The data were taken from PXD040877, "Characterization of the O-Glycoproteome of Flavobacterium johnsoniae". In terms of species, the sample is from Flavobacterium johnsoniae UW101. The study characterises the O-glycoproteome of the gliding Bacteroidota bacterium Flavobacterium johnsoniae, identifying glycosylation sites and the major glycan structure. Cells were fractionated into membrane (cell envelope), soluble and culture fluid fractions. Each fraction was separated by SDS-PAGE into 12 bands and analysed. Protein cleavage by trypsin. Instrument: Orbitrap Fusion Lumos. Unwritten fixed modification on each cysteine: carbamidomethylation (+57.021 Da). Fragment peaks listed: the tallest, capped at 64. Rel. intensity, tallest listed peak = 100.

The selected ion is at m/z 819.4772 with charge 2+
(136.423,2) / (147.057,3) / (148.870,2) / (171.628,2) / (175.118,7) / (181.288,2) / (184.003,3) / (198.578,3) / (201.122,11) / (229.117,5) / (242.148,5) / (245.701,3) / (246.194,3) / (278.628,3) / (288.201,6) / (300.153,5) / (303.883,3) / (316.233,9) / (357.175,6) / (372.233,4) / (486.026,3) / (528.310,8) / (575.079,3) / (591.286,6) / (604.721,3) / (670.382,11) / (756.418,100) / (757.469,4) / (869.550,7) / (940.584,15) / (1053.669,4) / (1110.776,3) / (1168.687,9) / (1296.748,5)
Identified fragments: y1 (175.12), a2 (201.12), b2 (229.12), internal DIA (300.15), internal IQD (357.18), y7 (869.55), y8 (940.58), y9 (1053.67), y10 (1168.69), y11 (1296.75)
Ranking:
- DLIQDIAIIQLLNR | 98%
Modified residues: none
Molecular formula: C73H128N20O22
Theoretical neutral mass: 1636.9512 Da
Precursor error: -6.9 ppm
Explained intensity: 27%
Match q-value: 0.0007
Taxon: Flavobacterium johnsoniae
Stretches of unproven order: D1-L2, I8-N13